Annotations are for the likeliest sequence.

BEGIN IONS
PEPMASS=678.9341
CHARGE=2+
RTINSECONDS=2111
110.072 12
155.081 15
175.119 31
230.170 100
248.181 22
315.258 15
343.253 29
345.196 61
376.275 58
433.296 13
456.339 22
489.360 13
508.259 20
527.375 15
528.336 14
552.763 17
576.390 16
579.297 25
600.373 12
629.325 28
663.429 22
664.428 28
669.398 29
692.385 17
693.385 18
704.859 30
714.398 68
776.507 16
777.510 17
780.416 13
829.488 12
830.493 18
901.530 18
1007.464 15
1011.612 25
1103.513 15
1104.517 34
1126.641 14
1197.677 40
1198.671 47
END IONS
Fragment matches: y1 = 376.275, y2 = 433.296, y7 = 830.493, y8 = 901.530, b1 = 343.253, b2 = 456.339, b3 = 527.375, a1 = 315.258, cleaved tag = 230.170
Best match: (+229.16)-LLAGPSGVGK(+229.16)
ID confidence: confident
Elemental formula: C56[13C]8H111N13[15N]2O16
Share of listed intensity explained: 28%
Bonds covered: 5 of 9
Taxon: Oceanidesulfovibrio marinus
Specificity: one end was not made by the enzyme
Order not fixed by the main ion series: G4-V8

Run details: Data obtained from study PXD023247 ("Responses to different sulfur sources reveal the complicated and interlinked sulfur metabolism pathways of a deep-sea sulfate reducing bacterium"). Sample organism: Oceanidesulfovibrio marinus. Recorded for this sample: run type: fraction series; strain: CS1; material: cells. Proteolysis: trypsin. Fragment spectra were generated by HCD and measured on Q Exactive Plus.